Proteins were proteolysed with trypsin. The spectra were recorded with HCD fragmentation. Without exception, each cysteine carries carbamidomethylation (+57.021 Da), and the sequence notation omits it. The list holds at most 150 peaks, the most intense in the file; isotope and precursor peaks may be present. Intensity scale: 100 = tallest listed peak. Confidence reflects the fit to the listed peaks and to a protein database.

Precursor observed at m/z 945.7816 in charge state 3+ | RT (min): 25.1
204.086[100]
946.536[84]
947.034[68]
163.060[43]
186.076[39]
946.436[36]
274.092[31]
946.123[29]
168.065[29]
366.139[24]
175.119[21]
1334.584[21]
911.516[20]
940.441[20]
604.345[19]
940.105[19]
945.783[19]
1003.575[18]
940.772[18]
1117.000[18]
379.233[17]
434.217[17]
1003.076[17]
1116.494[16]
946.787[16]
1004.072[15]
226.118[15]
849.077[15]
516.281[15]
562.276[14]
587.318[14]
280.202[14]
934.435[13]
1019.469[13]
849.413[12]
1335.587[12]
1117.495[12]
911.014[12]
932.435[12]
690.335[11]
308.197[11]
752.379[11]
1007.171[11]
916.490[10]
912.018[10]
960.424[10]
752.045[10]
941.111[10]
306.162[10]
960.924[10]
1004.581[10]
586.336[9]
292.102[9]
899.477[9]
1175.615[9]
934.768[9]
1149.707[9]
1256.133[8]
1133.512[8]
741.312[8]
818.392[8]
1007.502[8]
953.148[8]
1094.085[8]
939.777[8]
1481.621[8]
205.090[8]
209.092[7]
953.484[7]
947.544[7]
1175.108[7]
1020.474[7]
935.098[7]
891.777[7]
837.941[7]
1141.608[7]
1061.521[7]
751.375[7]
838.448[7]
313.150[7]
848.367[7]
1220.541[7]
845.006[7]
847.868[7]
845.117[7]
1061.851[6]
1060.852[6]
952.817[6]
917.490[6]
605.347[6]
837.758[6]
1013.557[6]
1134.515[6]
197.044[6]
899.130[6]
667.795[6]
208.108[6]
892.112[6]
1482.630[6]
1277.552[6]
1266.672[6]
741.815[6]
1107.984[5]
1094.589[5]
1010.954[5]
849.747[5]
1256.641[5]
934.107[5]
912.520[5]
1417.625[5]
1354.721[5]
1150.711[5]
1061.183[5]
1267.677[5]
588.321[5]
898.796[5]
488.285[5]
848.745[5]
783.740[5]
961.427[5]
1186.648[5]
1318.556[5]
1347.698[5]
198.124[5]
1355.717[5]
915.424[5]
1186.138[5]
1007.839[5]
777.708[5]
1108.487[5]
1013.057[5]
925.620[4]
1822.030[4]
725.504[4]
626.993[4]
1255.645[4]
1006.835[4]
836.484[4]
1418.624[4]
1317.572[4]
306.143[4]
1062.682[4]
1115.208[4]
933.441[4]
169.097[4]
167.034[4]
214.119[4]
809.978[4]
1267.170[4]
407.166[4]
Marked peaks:
m/z 175.12: y1
m/z 306.16: y2
m/z 434.22: y3
m/z 562.28: y4
m/z 690.34: y5
m/z 818.39: y6
m/z 932.44: y7
m/z 1019.47: y8
m/z 1133.51: y9
m/z 1220.54: y10
m/z 1277.55: y11
m/z 1334.58: y12
m/z 667.80: y12++
m/z 1481.62: y13
m/z 741.31: y13++
m/z 847.87: y16++
m/z 960.42: y18++
m/z 1116.49: y21++
m/z 226.12: b2
m/z 604.35: b6
m/z 916.49: b9
m/z 1141.61: b11
m/z 1255.65: b13
m/z 1354.72: b14
m/z 1417.63: y13-CH4SO
m/z 1107.98: y21-NH3++
m/z 208.11: b2-H2O
m/z 209.09: b2-NH3
m/z 306.14: b3-NH3
m/z 516.28: b5-NH3
m/z 586.34: b6-H2O
m/z 587.32: b6-NH3
m/z 198.12: a2
m/z 939.78: precursor-H2O+++
m/z 940.11: precursor-NH3+++
m/z 945.78: precursor+++
m/z 214.12: int. GGV
m/z 308.20: int. PPL
m/z 313.15: int. PQS
m/z 379.23: int. PPLA
m/z 588.32: b6-NH3 iso1
m/z 605.35: b6 iso1
m/z 741.82: y13++ iso1
m/z 848.37: y16++ iso1
m/z 917.49: b9 iso1
m/z 933.44: y7 iso1
m/z 940.44: precursor-NH3+++ iso1
m/z 940.77: precursor-NH3+++ iso2
m/z 941.11: precursor-NH3+++ iso3
m/z 946.12: precursor+++ iso1
m/z 960.92: y18++ iso1
m/z 961.43: y18++ iso2
m/z 1020.47: y8 iso1
m/z 1108.49: y21-NH3++ iso1
m/z 1117.00: y21++ iso1
m/z 1117.50: y21++ iso2
m/z 1134.52: y9 iso1
m/z 1256.64: b13 iso1
m/z 1335.59: y12 iso1
m/z 1355.72: b14 iso1
m/z 1418.62: y13-CH4SO iso1
m/z 1482.63: y13 iso1
Ranking:
1. QPPPLAPQSPQGGVM[Oxidation]GGSNSNQQQQMR, probability 99%
Chemical formula: C115H187N39O41S2 | Calculated monoisotopic mass: 2834.3188 Da | Error: +1.5 ppm | Bonds covered: 18 of 26 | Neutral mass: 2834.323 Da